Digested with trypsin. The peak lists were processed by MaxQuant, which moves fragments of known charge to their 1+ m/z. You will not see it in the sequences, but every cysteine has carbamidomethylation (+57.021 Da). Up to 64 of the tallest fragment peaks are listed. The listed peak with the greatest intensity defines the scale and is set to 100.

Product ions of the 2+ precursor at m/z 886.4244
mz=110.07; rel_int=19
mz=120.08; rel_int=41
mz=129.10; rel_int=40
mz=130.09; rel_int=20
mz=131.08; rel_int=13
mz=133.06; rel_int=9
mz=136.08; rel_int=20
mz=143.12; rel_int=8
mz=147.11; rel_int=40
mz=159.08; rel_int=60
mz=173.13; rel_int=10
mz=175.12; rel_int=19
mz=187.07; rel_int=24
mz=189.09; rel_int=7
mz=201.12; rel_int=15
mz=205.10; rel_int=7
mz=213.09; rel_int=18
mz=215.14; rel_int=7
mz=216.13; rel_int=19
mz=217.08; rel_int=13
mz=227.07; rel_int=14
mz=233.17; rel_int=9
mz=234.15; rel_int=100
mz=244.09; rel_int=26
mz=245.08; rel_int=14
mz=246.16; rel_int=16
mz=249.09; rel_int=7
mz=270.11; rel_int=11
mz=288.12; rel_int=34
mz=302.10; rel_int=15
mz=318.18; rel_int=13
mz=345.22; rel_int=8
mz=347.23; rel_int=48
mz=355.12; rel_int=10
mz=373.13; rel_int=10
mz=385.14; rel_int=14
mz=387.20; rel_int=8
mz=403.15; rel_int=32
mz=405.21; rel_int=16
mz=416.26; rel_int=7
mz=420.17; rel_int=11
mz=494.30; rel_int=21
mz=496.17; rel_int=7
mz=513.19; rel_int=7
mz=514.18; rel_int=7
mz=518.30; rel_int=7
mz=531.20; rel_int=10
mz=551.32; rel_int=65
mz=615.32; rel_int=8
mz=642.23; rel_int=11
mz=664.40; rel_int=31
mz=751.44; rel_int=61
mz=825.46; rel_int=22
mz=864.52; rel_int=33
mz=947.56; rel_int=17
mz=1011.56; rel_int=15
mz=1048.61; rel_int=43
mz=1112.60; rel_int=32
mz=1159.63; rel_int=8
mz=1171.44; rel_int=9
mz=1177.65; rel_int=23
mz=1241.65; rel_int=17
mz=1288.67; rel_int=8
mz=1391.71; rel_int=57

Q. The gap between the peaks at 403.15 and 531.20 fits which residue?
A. Gap 128.05: glutamine (Q), residue mass 128.06.

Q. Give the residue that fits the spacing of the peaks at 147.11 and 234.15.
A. The gap amounts to 87.04; the matching residue is serine (S) at residue mass 87.03.

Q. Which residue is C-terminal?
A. Lysine [K].

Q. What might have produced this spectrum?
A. TGEDQETM[Oxidation]LSLGFISK (confidence 99%)

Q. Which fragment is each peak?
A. imm. F at 120.08, y1-18 at 129.10, y1-17 at 130.09, a2 at 131.08, y1 at 147.11, b2 at 159.08, internal LS-28 at 173.13, internal GE at 187.07, internal LS at 201.12, internal GF at 205.10, y2-18 at 216.13, internal ED-28 at 217.08, internal ED-18 at 227.07, y2 at 234.15, internal DQ at 244.09, internal ED at 245.08, internal TM[Oxidation] at 249.09, b3-18 at 270.11, b3 at 288.12, internal GED at 302.10, internal LGF at 318.18, y3 at 347.23, internal EDQ-18 at 355.12, internal EDQ at 373.13, b4-18 at 385.14, b4 at 403.15, internal SLGF at 405.21, y4 at 494.30, b5-18 at 513.19, b5-17 at 514.18, b5 at 531.20, y5 at 551.32, y6 at 664.40, y7 at 751.44, y8 at 864.52, y9-64 at 947.56, y9 at 1011.56, y10-64 at 1048.61, y10 at 1112.60, y11-64 at 1177.65, y11 at 1241.65

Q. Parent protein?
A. SFRICE_002773 (SFRICE_002773, A0A2H1W8P6, Spodoptera frugiperda), residues 254 to 269 (other genes whose proteins hold it: 1).